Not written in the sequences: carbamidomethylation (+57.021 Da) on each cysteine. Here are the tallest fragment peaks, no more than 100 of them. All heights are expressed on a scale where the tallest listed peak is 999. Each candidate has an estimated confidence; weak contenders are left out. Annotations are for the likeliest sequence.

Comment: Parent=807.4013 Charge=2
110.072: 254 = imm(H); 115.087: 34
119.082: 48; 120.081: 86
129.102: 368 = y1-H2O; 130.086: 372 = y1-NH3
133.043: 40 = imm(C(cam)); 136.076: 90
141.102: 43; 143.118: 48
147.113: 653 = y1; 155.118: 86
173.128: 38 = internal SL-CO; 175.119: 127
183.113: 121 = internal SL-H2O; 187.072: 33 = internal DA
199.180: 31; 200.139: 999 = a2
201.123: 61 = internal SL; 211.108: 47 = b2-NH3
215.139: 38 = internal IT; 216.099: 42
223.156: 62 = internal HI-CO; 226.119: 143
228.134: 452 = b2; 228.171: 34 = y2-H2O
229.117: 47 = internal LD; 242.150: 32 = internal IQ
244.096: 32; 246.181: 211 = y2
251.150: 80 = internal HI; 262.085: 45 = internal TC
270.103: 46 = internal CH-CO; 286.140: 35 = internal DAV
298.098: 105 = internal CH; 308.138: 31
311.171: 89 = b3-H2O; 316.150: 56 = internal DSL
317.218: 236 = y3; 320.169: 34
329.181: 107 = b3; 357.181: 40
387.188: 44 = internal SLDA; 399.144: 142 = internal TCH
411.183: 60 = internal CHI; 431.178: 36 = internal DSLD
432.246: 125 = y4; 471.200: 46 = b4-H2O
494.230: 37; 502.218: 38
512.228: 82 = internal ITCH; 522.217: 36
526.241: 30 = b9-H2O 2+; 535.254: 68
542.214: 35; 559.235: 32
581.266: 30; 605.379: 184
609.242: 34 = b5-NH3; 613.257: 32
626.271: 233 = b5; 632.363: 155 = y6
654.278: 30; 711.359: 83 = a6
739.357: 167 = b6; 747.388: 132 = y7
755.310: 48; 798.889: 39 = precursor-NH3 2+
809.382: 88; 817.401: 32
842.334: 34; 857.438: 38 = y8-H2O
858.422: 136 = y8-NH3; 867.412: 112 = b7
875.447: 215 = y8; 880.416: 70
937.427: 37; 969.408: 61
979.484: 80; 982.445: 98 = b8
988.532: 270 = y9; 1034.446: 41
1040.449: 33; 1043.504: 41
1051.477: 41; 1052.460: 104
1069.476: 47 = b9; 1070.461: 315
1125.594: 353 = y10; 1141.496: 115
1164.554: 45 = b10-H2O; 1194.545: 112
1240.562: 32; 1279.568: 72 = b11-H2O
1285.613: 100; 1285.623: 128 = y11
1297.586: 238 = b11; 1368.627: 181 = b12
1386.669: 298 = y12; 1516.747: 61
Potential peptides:
#1 NITCHIQDSLDAVK: 0.99
PTMs: only the fixed ones
Mass error: +0.1 ppm
Backbone bonds with an ion: 12 of 13
Protein: Uncharacterized protein CG7065 isoform X1 (LOC118262423, A0A9R0CUE5)
Location: 147-160
Order not shown by the fragments: N1-I2

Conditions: Species listed for the study: Spodoptera frugiperda and Trichoplusia ni. Sample conditions: strain: Sf21; material: cells; extract: tryptic peptides, high pH reversed-phase prefractionated; method: MaxQuant Andromeda peak list, HCD FTMS. Digestion protease: trypsin. Fragment m/z values are singly charged equivalents where a charge could be assigned, and as recorded otherwise.